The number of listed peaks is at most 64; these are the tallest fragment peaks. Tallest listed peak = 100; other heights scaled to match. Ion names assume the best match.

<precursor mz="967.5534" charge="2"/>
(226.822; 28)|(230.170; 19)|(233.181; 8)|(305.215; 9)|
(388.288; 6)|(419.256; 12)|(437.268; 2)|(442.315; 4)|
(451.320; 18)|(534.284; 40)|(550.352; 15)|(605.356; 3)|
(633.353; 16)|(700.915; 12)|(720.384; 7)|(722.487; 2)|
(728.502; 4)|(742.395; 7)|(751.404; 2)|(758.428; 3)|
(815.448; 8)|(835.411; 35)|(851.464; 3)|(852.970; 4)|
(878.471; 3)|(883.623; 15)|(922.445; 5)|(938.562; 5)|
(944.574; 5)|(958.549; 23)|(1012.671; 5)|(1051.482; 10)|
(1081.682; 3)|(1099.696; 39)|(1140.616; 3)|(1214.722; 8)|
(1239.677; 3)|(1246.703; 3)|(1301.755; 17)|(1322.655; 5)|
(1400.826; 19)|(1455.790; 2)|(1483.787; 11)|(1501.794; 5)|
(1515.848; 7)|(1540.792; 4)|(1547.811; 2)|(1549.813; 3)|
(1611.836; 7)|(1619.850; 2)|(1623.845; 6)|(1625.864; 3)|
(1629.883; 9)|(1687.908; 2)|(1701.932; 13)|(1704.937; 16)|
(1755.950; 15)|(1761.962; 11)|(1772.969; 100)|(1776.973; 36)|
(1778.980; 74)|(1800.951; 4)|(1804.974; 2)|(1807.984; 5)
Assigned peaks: 305.215: cleaved tag, 419.256: b1, 451.320: y1, 534.284: b2, 550.352: y4²⁺, 605.356: a3, 633.353: b3, 700.915: y7²⁺, 720.384: b4, 742.395: b8²⁺, 758.428: y8²⁺, 835.411: b5, 883.623: y2, 922.445: b6, 958.549: precursor-H2O²⁺, 1012.671: y3, 1051.482: b7, 1081.682: y4-H2O, 1099.696: y4, 1214.722: y5, 1301.755: y6, 1400.826: y7, 1455.790: a8, 1483.787: b8, 1515.848: y8
Best candidate: (+304.21)-NDVSDSEK(+304.21)K(+304.21), confident, 99%
Elemental formula: C64[13C]21H143N15[15N]6O28 | Calculated mass: 1933.0938 Da | Mass error: -0.8 ppm | Explained intensity: 44% | Bonds covered: 8 of 8 | Residues the ladder does not order: none

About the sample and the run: Protein cleavage by trypsin. Which instrument? Orbitrap Fusion Lumos.